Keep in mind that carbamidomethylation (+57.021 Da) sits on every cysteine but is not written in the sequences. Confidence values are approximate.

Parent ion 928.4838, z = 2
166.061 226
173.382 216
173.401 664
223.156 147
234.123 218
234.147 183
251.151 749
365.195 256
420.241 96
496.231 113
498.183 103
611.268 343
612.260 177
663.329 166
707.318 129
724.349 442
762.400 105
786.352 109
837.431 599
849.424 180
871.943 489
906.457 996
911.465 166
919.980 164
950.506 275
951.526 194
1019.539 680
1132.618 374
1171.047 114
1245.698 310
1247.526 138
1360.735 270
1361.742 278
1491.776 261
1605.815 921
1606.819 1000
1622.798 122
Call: IHNMDLLLGSVNSDLSK
ID confidence: 0.99
Elemental formula: C79H134N22O27S
Theoretical neutral mass: 1854.9509 Da
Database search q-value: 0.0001
Species: Ferrimicrobium acidiphilum
Measured neutral mass: 1854.953 Da
Interpreted peaks: y2 234.147, y6 663.329, y7 762.400, y8 849.424, y9 906.457, y10 1019.539, y11 1132.618, y12 1245.698, y13 1360.735, y14 1491.776, y15 1605.815, y16++ 871.943, b2 251.151, b3 365.195, b4 496.231, b5 611.268, b6 724.349, b7 837.431, b8 950.506, b15 1622.798, b6-NH3 707.318, a2 223.156, prec-NH3++ 919.980, y13 M+1 1361.742, y15 M+1 1606.819

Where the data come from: The sample was taken from Ferrimicrobium acidiphilum DSM 19497. Sample conditions: run type: fraction series; strain: DSM 19497; material: cells; fraction: basic reverse phase fraction 04. Cleaved with trypsin. Data were collected with HCD fragmentation on Orbitrap Fusion.